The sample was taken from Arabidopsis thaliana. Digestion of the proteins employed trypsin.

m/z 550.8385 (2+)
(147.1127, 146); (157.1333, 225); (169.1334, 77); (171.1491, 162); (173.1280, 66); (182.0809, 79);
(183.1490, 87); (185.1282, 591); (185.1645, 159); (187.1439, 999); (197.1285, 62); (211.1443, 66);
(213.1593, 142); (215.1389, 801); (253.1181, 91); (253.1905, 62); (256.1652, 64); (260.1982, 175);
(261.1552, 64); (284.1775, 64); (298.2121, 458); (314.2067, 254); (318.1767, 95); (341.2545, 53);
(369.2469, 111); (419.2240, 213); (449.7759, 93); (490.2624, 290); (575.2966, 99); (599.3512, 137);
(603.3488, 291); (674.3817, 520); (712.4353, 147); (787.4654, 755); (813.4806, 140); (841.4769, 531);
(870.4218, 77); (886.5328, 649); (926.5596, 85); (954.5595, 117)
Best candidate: TLVLALATGNK
Match confidence: almost certain
Precursor error: +2.1 ppm
Share of listed intensity explained: 76%
Observed mass: 1099.662 Da
Fragment matches: 147.1127 = y1 | 157.1333 = LA-CO internal | 185.1282 = LA internal | 185.1645 = LV-CO internal | 187.1439 = a2 | 197.1285 = b2-H2O | 213.1593 = LV internal | 215.1389 = b2 | 256.1652 = ALA internal | 261.1552 = y2 | 298.2121 = LAL internal | 314.2067 = b3 | 318.1767 = y3 | 369.2469 = LALA internal | 419.2240 = y4 | 490.2624 = y5 | 603.3488 = y6 | 674.3817 = y7 | 787.4654 = y8 | 886.5328 = y9 | 926.5596 = a10 | 954.5595 = b10